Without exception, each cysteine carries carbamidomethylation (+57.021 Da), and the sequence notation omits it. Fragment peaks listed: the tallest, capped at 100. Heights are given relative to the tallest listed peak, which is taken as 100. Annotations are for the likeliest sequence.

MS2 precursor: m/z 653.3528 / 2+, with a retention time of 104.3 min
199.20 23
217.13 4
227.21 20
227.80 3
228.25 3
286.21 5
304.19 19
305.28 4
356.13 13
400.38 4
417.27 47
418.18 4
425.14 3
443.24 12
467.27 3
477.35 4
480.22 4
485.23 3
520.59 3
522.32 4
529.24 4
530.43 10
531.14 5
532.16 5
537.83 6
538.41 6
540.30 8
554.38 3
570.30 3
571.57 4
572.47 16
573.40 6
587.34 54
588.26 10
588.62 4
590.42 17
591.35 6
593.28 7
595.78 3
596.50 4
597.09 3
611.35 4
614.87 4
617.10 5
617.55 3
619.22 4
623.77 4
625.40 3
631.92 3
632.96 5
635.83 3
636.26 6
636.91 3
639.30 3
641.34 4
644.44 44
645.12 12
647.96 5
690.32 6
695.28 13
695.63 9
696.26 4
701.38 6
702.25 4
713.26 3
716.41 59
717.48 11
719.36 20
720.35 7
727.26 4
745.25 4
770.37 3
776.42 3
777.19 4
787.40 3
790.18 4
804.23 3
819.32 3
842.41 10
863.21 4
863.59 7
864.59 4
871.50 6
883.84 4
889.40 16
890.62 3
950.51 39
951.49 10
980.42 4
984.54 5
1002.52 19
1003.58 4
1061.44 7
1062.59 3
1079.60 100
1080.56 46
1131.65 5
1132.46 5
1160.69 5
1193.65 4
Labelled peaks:
  1079.60 y9
  716.41 y6
  587.34 y5
  417.27 y3
  1080.56 y9 iso1
  644.44 prec-H2O 2+
  950.51 y8
  199.20 a2
  227.21 b2
  719.36 b6
  304.19 y2
  1002.52 b9
  590.42 b5
  572.47 b5-H2O
  889.40 b8
  356.13 b3
  443.24 b4
  645.12 prec-NH3 2+
  717.48 y6 iso1
  530.43 y4
  951.49 y8 iso1
  588.26 y5 iso1
  540.30 y9 2+
  720.35 b6 iso1
  701.38 b6-H2O
  871.50 b8-H2O
  573.40 b5-H2O iso1
  591.35 b5 iso1
  1131.65 b10
  286.21 y2-H2O
  984.54 b9-H2O
  1132.46 b10 iso1
  1003.58 b9 iso1
  418.18 y3 iso1
  702.25 b6-H2O iso1
  570.30 y5-NH3
  776.42 b7
Likeliest peptide: LIESFEGLLER
How sure: firm
Alternatives: none found
Theoretical neutral mass: 1304.6976 Da
Error: -5.0 ppm
Explained intensity: 71%
Bond coverage: 9 of 10
Source protein: Dynein heavy chain (AB1Y20_010554, A0AB34ISL0)
Taxon: Prymnesium parvum
Order not shown by the fragments: none

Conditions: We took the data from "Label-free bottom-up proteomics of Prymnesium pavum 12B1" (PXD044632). The analysed material came from Prymnesium parvum. Digest: trypsin. MS/MS on Orbitrap Fusion, fragmentation by CID. Expect fragment mass errors of up to 0.5 m/z.